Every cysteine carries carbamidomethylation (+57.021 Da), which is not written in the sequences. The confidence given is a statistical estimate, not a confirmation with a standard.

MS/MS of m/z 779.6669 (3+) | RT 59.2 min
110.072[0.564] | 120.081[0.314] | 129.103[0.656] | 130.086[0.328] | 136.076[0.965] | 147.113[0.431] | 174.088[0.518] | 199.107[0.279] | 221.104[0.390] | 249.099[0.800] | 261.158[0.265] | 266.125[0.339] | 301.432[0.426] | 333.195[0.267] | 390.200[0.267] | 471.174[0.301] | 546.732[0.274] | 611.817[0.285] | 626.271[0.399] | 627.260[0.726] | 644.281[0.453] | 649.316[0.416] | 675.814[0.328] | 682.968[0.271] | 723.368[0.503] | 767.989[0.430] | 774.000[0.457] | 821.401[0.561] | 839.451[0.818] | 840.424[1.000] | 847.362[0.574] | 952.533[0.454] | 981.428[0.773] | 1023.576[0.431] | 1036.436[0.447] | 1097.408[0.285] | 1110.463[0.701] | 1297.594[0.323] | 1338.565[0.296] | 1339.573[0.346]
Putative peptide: QHTYNPEEDLECYSHTWK
Confidence: fairly confident
Molecular formula: C102H141N27O35S | Precursor mass error: -0.7 ppm | Backbone bonds with an ion: 8 of 17 | Protein: F-box only protein 50 (nccrp1, Q568V3) | Residues: 170-187 | Observed mass: 2335.979 Da | Residues the ladder does not order: Q1-H2, T3-N5, P6-E8, D9-L10, Y13-T16
Identified fragments: 147.113 = y1 +K, 333.195 = y2 +W, 821.401 = y6, 981.428 = y7 +C, 1110.463 = y8 +E, 1338.565 = y10 +DL, 847.362 = y13++ +PEE, 1036.436 = y16++ +TYN, 266.125 = b2 +QH, 644.281 = b5 +TYN, 129.103 = y1-H2O, 130.086 = y1-NH3, 546.732 = y8-H2O++, 249.099 = b2-NH3, 626.271 = b5-H2O, 627.260 = b5-NH3, 1097.408 = b9-NH3, 774.000 = p-NH3+++, 471.174 = internal PEED, 110.072 = immonium H, 136.076 = immonium Y, 1339.573 = y10 iso1

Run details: Organism(s): Danio rerio. Experimental condition: material: gastrointestinal tract. Protease: trypsin. MS/MS on Q Exactive HF, fragmentation by HCD.